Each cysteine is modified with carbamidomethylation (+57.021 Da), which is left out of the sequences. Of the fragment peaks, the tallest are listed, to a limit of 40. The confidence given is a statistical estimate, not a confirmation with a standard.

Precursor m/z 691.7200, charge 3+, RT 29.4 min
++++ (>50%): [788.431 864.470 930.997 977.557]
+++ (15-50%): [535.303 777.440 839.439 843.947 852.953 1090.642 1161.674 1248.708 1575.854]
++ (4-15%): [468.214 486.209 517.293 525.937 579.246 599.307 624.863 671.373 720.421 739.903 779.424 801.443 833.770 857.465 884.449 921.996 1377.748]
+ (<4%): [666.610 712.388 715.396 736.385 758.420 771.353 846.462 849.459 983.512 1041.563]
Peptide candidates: {"VIGVEPTESAILSGGKPGPHK": "99%"}
Formula: C92H153N25O29 | Precursor error: +5.6 ppm | Matched intensity: 85% | Bond coverage: 13 of 20 | Source protein: Cysteine synthase, chloroplastic/chromoplastic (OASB, P47999) | Position in protein: 272-292 | Neutral mass: 2072.138 Da | Order not fixed by the main ion series: V1-I2, G3-V4, G15-K16, P17-K21
Assigned peaks: [(535.303, "y5"), (720.421, "y7"), (777.440, "y8"), (864.470, "y9"), (977.557, "y10"), (1090.642, "y11"), (1161.674, "y12"), (1248.708, "y13"), (624.863, "y13^2"), (1377.748, "y14"), (739.903, "y15^2"), (1575.854, "y16"), (788.431, "y16^2"), (852.953, "y17^2"), (930.997, "y19^2"), (983.512, "b10"), (846.462, "y9-H2O"), (779.424, "y16-H2O^2"), (843.947, "y17-H2O^2"), (921.996, "y19-H2O^2"), (599.307, "internal-PTESAI")]

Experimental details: The sample was taken from Arabidopsis thaliana. Recorded for this sample: strain: Col-0; time: 2.5 weeks growth; medium: soil, 16 hour photoperiod. Digested with trypsin. Tandem mass spectra were obtained on Q Exactive.